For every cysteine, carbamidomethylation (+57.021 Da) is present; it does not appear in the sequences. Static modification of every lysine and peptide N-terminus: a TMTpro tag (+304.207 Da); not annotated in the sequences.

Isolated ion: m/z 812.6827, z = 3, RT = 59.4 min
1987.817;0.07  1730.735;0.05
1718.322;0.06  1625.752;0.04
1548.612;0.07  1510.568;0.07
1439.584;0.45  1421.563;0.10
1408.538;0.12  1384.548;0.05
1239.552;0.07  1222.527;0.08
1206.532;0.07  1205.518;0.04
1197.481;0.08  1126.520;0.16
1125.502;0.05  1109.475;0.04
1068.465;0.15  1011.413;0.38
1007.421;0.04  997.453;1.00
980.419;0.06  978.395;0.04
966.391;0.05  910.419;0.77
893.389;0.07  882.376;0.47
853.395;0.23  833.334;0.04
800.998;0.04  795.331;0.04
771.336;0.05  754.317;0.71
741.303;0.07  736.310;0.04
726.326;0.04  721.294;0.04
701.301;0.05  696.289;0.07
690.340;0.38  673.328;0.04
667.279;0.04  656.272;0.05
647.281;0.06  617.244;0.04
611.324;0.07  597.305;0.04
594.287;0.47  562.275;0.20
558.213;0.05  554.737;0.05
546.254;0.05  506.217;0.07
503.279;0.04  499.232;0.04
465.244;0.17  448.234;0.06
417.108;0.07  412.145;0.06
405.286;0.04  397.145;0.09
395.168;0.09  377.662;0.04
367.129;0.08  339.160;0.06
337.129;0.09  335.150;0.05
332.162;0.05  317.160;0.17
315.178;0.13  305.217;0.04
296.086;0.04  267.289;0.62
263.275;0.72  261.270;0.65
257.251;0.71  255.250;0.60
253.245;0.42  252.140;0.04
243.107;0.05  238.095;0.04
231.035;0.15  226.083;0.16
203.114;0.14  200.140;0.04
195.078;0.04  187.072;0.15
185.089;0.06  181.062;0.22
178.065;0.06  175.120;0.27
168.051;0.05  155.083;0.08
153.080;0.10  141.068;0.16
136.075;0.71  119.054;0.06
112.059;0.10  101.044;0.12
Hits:
1) CECQEGENQSGYQNLCR | near certain
Precursor error: +1.6 ppm; Matched intensity: 46%; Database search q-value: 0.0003; Order taken from the database: G6-E7
Marked peaks: 175.120: y1 | 335.150: y2 | 448.234: y3 | 562.275: y4 | 690.340: y5 | 853.395: y6 | 910.419: y7 | 997.453: y8 | 499.232: y8(2+) | 1125.502: y9 | 1239.552: y10 | 465.244: b1 | 594.287: b2 | 754.317: b3 | 882.376: b4 | 1011.413: b5 | 1197.481: b7 | 1439.584: b9 | 893.389: y7-17 | 980.419: y8-17 | 1222.527: y10-17 | 736.310: b3-18 | 1421.563: b9-18 | 726.326: a3 | 187.072: int. EG | 243.107: int. NQ | 136.075: imm Y

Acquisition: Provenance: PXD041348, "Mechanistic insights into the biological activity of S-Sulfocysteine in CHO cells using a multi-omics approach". The sample is from Cricetulus griseus. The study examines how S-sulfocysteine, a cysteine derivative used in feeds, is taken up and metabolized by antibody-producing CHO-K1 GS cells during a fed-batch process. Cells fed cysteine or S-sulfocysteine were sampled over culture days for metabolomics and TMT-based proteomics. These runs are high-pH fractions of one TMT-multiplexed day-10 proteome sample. The sample: run type: fraction series; strain: CHO-K1 GS; material: cells; extract: tryptic peptides, high pH reversed-phase fraction; fraction: fraction 1. The sample was digested using trypsin. The mass spectrometer was timsTOF Pro.